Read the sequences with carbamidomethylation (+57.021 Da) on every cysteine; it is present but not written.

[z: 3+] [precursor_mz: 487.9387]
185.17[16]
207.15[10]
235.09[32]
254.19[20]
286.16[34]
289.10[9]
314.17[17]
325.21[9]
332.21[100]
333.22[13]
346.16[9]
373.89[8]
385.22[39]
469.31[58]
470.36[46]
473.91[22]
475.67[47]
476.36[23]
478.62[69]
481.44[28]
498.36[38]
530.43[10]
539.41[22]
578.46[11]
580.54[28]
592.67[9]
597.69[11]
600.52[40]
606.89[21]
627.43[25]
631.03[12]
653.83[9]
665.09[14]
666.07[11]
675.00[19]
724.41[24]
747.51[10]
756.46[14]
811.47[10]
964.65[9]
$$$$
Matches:
* IK(+8.01)NLTQEELAER(+10.01) (0.99)
PTMs: a heavy SILAC label on K2 and a heavy SILAC label on R12
Chemical formula: C49[13C]12H106N12[15N]6O22
Calculated monoisotopic mass: 1460.7954 Da
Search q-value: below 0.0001
Source protein: Uncharacterized protein (NWMN_0964, A0A0H3KFQ1)
Position in protein: 13-24
Stretches of unproven order: N3-T5
Ions assigned:
- 185.17: y1
- 314.17: y2
- 385.22: y3
- 498.36: y4
- 627.43: y5
- 756.46: y6
- 606.89: y10++
- 675.00: y11++
- 578.46: b5
- 964.65: b8
- 539.41: b9++
- 473.91: b8-H2O++
- 530.43: b9-H2O++

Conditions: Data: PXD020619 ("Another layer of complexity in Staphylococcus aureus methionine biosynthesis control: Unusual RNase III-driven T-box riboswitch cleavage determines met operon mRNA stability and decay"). Source species: Staphylococcus aureus subsp. aureus str. Newman. Enzymatic digestion was performed using trypsin. Expect fragment mass errors of up to 0.5 m/z.